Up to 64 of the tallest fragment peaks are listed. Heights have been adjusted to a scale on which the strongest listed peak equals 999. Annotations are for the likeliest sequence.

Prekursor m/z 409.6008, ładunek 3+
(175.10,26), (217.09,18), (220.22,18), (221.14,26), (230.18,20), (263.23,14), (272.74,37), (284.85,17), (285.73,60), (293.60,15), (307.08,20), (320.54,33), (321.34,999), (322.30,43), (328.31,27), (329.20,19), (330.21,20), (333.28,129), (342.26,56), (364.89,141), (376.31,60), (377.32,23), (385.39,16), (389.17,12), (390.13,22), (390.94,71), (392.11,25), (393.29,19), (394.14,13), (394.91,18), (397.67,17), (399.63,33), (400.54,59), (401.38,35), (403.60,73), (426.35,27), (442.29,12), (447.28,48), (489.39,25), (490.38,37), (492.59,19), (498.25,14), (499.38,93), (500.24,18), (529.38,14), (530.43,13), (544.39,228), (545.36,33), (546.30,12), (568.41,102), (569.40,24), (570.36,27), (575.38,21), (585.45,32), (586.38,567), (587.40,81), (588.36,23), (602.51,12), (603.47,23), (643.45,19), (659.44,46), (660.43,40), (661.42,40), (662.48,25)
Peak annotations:
* 321.34 = y(4)^2+
* 333.28 = b(5)-18^2+
* 342.26 = b(5)^2+
* 364.89 = y(5)^2+
* 376.31 = y(1)
* 447.28 = y(2)
* 499.38 = b(3)
* 500.24 = b(3) 13C
* 544.39 = y(3)
* 545.36 = y(3) 13C
* 568.41 = b(4)-18
* 569.40 = b(4)-18 13C
* 586.38 = b(4)
* 587.40 = b(4) 13C
Best match: [+229.1629]-IGVSPPAK[+229.1629]
Chance of being right: 0.99
Molecular formula: C51[13C]8H101N11[15N]2O14 | Calculated monoisotopic mass: 1225.7800 Da | Share of listed intensity explained: 66% | Backbone bonds with an ion: 5 of 7 | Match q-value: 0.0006 | Source protein: Serine protease 23 (PRSS23, O95084) | Protein positions: 263-270 | Organism: Homo sapiens | Residues the ladder does not order: I1-V3

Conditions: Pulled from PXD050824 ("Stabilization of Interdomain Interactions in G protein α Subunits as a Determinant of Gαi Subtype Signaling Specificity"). This one is from Homo sapiens. Digestion of the proteins employed trypsin. The mass spectrometer used was Orbitrap Fusion, with CID as the fragmentation method. Fragment m/z values are accurate only to about 0.5.